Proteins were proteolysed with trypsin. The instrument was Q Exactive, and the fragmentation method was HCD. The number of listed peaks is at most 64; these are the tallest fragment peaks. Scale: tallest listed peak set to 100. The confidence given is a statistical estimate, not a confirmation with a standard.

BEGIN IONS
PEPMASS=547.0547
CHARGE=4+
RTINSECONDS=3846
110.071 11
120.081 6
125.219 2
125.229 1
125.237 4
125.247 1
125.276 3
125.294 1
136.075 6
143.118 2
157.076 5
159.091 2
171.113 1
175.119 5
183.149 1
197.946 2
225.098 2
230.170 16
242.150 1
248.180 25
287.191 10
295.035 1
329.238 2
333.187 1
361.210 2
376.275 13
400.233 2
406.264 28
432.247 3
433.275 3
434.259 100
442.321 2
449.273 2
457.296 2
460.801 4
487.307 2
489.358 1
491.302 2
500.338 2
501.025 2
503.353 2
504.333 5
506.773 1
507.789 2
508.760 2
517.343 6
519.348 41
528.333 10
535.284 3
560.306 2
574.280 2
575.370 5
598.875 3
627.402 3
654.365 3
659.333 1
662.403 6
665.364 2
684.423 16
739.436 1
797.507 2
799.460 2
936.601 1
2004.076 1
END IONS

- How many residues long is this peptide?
  19 residues.

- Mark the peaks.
  y(1) +K(+229.16)	376.275
y(3) +GA	504.333
y(4) +A	575.370
y(5) +S	662.403
y(6) +H	799.460
y(6)^2	400.233
y(8)^2 +GC(+57.02)	508.760
y(9)^2 +M	574.280
y(11)^2 +AV	659.333
b(1) +(+229.16)-G	287.191
b(3) +LG	457.296
b(4) +A	528.333
b(5) +V	627.402
b(6) +G	684.423
b(7) +L	797.507
y(3)-NH3	487.307
a(4)	500.338
internal-LGA	242.150
immonium H	110.071
cleaved tag	230.170

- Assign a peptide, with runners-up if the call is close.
  (+229.16)-GLGAVGLAAVMGC(+57.02)HSAGAK(+229.16)
How sure: 0.99